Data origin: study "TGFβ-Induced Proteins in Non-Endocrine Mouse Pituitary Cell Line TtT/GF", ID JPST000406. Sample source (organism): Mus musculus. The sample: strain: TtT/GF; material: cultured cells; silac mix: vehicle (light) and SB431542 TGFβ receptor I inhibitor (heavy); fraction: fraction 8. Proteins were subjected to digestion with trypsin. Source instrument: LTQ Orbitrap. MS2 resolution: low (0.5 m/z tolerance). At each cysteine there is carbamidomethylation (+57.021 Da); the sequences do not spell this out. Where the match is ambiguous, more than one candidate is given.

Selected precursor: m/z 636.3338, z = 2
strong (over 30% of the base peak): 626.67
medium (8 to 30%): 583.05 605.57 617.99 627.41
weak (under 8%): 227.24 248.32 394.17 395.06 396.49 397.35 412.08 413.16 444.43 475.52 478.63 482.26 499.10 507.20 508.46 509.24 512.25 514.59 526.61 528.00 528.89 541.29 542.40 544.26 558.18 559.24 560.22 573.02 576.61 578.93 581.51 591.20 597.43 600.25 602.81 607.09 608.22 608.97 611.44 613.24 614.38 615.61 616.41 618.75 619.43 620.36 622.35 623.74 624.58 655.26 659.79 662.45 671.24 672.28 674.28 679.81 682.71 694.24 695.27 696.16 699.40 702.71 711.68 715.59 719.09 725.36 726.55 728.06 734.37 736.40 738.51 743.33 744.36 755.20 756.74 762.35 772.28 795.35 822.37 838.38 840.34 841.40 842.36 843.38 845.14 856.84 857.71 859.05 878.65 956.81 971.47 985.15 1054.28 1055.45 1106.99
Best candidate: DSNLSAASPKPGK
ID confidence: outside chance, 30%
Precursor neutral mass: 1270.653 Da
Matched peaks: 627.41 precursor-H2O^2, 971.47 b10